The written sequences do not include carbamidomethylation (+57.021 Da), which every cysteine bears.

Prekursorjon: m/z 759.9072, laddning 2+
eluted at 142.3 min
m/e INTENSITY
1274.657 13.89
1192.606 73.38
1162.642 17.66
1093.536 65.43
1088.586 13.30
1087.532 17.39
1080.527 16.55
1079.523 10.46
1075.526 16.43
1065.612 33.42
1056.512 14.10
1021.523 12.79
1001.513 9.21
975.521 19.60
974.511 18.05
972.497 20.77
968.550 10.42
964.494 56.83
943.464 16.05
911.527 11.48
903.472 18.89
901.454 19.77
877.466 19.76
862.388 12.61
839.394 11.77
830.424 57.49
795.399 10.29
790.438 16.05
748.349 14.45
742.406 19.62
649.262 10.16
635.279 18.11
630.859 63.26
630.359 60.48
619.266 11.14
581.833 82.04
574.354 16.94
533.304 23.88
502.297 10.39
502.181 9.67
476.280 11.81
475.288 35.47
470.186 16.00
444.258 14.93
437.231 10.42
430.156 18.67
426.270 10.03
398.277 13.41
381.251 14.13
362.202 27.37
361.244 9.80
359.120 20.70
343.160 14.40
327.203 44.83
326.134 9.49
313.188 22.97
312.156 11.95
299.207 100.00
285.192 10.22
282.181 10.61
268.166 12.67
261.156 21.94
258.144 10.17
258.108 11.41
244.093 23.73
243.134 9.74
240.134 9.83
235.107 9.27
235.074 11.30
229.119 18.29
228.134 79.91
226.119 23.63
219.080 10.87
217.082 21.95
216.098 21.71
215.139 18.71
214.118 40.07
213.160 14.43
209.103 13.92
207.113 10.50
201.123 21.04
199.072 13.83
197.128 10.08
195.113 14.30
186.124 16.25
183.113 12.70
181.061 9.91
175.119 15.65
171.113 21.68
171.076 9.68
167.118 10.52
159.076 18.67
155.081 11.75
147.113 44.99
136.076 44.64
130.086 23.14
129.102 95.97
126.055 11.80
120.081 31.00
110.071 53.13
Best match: LGGVVESSTDVLTNK
Confidence in the match: confident, 99%
Lower-ranked matches: nothing close
Mods: none | Molecular formula: C64H111N17O25 | Explained intensity: 40% | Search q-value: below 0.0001 | Protein's organism: Danio rerio
Interpreted peaks:
mz,ion
129.102,y1-H2O
130.086,y1-NH3
147.113,y1
171.113,b2
214.118,internal GGV
228.134,b3
261.156,y2
299.207,a4
313.188,internal GGVV
327.203,b4
362.202,y3
398.277,a5
426.270,b5
475.288,y4
574.354,y5
790.438,y7
830.424,b9
877.466,y8
964.494,y9
1075.526,y10-H2O
1093.536,y10
1192.606,y11
1274.657,y12-NH3

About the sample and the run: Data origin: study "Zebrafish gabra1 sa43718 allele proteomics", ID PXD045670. Organism(s): Danio rerio. Sample conditions: material: whole brain homogenate. The digest was prepared with trypsin. Spectra from Q Exactive.